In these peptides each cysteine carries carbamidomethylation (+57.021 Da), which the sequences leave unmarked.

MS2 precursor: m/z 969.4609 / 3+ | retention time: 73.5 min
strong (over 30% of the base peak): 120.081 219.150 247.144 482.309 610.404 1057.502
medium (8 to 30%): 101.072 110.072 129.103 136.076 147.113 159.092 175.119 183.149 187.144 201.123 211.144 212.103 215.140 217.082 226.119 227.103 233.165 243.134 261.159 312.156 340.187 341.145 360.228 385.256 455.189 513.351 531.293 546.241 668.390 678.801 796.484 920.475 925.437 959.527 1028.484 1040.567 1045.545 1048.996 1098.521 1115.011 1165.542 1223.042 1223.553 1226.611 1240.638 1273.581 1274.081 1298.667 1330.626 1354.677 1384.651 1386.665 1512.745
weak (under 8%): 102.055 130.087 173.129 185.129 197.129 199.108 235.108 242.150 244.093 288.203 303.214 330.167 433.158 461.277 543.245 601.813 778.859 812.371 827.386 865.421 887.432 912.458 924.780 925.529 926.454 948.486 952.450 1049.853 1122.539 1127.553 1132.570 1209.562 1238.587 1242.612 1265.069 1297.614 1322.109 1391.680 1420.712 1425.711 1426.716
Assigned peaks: 147.113 is y1 | 303.214 is y2 | 513.351 is y4 | 610.404 is y5 | 796.484 is y6 | 925.529 is y7 | 1226.611 is y10 | 1354.677 is y11 | 1425.711 is y12 | 1512.745 is y13 | 887.432 is y15(2+) | 1057.502 is y18(2+) | 1115.011 is y19(2+) | 1165.542 is y20(2+) | 1223.042 is y21(2+) | 1273.581 is y22(2+) | 247.144 is b2 | 360.228 is b3 | 461.277 is b4 | 129.103 is y1-H2O | 130.087 is y1-NH3 | 1048.996 is y18-NH3(2+) | 1265.069 is y22-NH3(2+) | 219.150 is a2 | 183.149 is int PL-CO | 187.144 is int LT-CO | 197.129 is int LT-H2O | 211.144 is int PL | 212.103 is int PN | 215.140 is int LT | 217.082 is int TD | 233.165 is int FL-CO | 235.108 is int FS | 244.093 is int NE | 261.159 is int FL | 312.156 is int LTD-H2O | 330.167 is int LTD | 341.145 is int PNE | 433.158 is int TDTD | 455.189 is int PNEN | 101.072 is immonium Q | 102.055 is immonium E | 120.081 is immonium F | 159.092 is immonium W | 1223.553 is y21(2+) isotope | 1274.081 is y22(2+) isotope | 1426.716 is y12 isotope
Candidate: VFLTDTDPNENFSAQGEDEWPPLRK as its M+1 isotope, 90%
PTMs: none | Formula: C129H189N33O44 | Intensity explained: 63% | Bonds covered: 17 of 24 | Taxon: Homo sapiens | Observed mass: 2905.361 Da (M+1 peak)

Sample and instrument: Sample: Homo sapiens. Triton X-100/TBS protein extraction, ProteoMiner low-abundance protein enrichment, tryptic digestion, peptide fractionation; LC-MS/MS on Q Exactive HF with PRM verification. Sample details: material: kidney tissue; method: LC-MS/MS, Q Exactive HF. Digestion protease: trypsin. Tandem mass spectra were obtained by HCD.